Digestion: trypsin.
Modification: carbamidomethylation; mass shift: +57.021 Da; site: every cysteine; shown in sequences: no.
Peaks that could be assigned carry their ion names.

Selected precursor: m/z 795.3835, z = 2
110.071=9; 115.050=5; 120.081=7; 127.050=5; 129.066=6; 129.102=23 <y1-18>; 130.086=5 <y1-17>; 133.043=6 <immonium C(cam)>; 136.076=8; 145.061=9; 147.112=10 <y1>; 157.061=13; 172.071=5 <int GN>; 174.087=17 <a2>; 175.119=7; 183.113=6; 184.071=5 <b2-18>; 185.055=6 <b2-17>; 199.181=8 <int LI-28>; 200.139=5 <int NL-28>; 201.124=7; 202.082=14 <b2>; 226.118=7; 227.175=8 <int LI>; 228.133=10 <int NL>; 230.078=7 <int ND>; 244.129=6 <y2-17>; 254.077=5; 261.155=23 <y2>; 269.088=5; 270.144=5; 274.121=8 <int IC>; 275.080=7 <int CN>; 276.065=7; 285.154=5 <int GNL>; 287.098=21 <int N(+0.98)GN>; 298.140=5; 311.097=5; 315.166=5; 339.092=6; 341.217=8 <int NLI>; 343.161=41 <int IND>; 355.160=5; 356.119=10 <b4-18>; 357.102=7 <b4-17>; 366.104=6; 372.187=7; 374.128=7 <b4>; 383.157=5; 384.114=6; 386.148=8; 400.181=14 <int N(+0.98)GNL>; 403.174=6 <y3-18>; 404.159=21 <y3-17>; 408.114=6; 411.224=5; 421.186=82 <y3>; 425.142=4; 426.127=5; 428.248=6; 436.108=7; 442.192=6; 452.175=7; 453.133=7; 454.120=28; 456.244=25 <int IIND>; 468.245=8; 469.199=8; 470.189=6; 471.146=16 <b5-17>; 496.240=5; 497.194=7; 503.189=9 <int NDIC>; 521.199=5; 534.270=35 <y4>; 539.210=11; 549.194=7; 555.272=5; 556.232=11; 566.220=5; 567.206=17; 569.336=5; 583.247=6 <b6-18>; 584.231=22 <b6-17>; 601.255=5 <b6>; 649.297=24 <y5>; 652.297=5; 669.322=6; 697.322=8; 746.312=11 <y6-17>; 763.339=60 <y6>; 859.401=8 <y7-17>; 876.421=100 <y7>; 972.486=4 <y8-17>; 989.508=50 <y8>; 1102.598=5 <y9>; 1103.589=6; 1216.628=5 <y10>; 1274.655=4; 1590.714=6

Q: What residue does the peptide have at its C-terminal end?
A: Lysine, K.

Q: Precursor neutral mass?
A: 1588.752 Da. Working: subtract the proton mass 1.00728 from the m/z, then multiply by 2.

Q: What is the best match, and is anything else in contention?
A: NSN(+0.98)GNLIINDICNK
Conf.: 90%

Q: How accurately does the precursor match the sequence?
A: The calculated m/z comes out at 795.3830, for an error of +0.6 ppm.

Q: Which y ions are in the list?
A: y1, y2, y3, y4, y5, y6, y7, y8, y9 and y10.

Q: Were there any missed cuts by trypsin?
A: Missed cleavages: none.